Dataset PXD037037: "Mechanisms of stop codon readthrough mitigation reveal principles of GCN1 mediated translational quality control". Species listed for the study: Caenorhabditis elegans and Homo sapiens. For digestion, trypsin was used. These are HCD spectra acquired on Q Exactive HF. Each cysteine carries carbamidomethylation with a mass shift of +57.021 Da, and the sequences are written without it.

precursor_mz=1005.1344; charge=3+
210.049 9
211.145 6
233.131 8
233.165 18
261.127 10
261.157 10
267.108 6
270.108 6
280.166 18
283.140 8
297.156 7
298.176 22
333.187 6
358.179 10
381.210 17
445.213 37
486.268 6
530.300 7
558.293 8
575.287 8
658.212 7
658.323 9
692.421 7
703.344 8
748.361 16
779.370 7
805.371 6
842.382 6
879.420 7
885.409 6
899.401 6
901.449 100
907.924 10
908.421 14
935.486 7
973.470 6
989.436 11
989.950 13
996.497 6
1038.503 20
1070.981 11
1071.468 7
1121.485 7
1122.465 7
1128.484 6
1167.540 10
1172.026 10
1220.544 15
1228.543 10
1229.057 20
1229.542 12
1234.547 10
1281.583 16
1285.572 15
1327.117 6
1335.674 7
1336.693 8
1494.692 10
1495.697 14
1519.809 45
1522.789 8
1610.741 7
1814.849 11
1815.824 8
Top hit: SPIM[Oxidation]INSNYYGFDTLNEHPTQNQASR
Match confidence: 99%
PTMs: oxidation on M4 | Calculated monoisotopic mass: 3012.3672 Da | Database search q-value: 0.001 | From protein: carnitine O-palmitoyltransferase (cpt-1, Q9U2F2) | Species: Caenorhabditis elegans | Measured neutral mass: 3012.381 Da | Order not fixed by the main ion series: S1-I3, N6-N8, T14-L15, P19-T20, N22-Q23, A24-R26
Assignments: y8 at 901.449, b4 at 445.213, b3 at 298.176, y9 at 1038.503, b3-18 at 280.166, b4-64 at 381.210, y13(2+) at 748.361, y11 at 1281.583, y13 at 1495.697, y16(2+) iso1 at 908.421, y16 at 1814.849, y18(2+) at 1070.981, y16(2+) at 907.924, y10 at 1167.540, internal-IM[Oxidation] at 261.127, internal-PIM[Oxidation] at 358.179, y21(2+) at 1228.543, internal-IM[Oxidation]-28 at 233.131, y6 at 703.344, b5 at 558.293, y5 at 575.287, y15(2+) at 879.420, y14 at 1610.741, a5 at 530.300, internal-EH at 267.108, y3 at 333.187, y16-17(2+) at 899.401, internal-PI at 211.145